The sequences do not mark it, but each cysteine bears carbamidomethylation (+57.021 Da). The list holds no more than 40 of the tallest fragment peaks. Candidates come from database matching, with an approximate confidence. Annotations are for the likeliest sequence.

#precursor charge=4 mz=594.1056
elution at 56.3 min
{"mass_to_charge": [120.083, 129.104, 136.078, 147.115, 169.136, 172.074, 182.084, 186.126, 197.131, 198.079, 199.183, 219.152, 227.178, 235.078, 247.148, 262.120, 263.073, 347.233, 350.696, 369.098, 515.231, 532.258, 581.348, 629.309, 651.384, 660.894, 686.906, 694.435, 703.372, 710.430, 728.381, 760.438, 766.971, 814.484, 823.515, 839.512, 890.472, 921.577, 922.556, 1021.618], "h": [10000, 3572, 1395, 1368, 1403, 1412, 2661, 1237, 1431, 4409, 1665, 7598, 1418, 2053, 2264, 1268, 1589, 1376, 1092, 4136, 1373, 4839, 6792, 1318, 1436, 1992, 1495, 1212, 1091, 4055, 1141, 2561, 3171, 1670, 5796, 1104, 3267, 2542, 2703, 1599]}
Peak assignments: 147.115: y1+, 347.233: y3+, 581.348: y5+, 694.435: y6+, 922.556: y8+, 1021.618: y9+, 660.894: y12++, 710.430: y13++, 766.971: y14++, 823.515: y15++, 921.577: y17++, 247.148: b2+, 532.258: b5+, 629.309: b6+, 728.381: b7+, 129.104: y1-H2O+, 515.231: b5-NH3+, 219.152: a2+, 169.136: int. PV-CO, 172.074: int. GN, 197.131: int. PV, 199.183: int. LL-CO, 227.178: int. LL, 120.083: imm. F
Match: FVGNNPVLLVGNKVDLLPHSLK
Match confidence: 99%
Theoretical neutral mass: 2372.3580 Da | Mass error: +14.9 ppm | Matched intensity: 69% | Backbone bonds with an ion: 13 of 21 | From protein: Ribosome biogenesis GTPase YqeH (yqeH, A0AAW9JXT8) | Taxon: Carnobacterium maltaromaticum | Precursor neutral mass: 2372.393 Da | Residues the ladder does not order: F1-V2, G3-N5, G11-K13, D15-L16, P18-H19, S20-L21

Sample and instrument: Sample conditions: material: bacterial cells; medium: meat simulation medium; time: exponential growth phase. Digested with trypsin. How were the spectra acquired? On Q Exactive HF-X, using HCD.